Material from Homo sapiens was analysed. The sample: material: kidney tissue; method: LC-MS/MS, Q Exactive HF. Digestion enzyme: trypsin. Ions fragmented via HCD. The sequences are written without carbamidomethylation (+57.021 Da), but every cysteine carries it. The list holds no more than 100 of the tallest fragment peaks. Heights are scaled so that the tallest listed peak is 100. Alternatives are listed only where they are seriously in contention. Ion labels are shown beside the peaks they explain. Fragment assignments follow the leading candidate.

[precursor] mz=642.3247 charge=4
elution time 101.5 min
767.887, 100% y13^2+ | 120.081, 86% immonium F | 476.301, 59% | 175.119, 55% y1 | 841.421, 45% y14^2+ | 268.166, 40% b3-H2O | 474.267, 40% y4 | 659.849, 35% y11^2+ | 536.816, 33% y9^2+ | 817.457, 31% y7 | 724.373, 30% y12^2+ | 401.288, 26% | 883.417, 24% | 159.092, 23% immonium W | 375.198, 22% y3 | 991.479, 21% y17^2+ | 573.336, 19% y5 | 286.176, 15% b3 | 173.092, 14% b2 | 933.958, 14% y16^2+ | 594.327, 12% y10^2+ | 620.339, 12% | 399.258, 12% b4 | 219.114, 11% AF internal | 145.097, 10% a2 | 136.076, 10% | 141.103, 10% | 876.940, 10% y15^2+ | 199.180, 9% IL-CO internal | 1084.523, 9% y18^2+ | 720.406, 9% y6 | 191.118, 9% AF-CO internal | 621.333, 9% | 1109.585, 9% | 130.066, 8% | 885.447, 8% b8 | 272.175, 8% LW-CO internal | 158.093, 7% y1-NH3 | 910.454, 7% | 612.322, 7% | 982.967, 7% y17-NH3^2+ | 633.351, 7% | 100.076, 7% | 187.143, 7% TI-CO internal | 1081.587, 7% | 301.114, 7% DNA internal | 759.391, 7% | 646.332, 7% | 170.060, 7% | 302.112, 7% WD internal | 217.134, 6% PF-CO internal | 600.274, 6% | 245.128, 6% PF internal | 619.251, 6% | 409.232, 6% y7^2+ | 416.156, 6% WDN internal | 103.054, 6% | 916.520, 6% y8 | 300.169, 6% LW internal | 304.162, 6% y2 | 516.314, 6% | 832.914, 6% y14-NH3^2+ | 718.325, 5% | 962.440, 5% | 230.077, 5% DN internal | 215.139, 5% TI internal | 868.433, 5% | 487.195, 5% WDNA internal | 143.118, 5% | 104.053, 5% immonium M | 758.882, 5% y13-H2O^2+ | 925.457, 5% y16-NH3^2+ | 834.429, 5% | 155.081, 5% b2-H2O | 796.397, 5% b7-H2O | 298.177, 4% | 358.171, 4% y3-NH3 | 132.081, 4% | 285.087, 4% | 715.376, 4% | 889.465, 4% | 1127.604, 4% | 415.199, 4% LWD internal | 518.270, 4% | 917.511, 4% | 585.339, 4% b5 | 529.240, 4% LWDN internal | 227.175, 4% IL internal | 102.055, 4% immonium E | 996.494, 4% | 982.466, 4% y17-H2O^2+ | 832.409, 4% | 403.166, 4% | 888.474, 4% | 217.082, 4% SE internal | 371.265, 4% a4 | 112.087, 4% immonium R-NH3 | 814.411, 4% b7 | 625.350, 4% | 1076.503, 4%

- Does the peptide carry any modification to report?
  No reportable modification.

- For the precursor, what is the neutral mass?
  Result 2565.270 Da; calc: (m/z − 1.00728) × 4.

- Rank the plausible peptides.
  ATILWDNAFSEMDRVPFVVAER [confident]

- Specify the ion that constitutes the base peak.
  The peak at m/z 767.887 comes from y13^2+, that is, the last 13 residues (SEMDRVPFVVAER), charge 2+.

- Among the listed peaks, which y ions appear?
  y1, y2, y3, y4, y5, y6, y7, y8, y9, y10, y11, y12, y13, y14, y15, y16, y17 and y18.

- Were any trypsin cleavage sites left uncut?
  1, C-terminal to R14.

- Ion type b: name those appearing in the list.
  b2, b3, b4, b5, b7 and b8.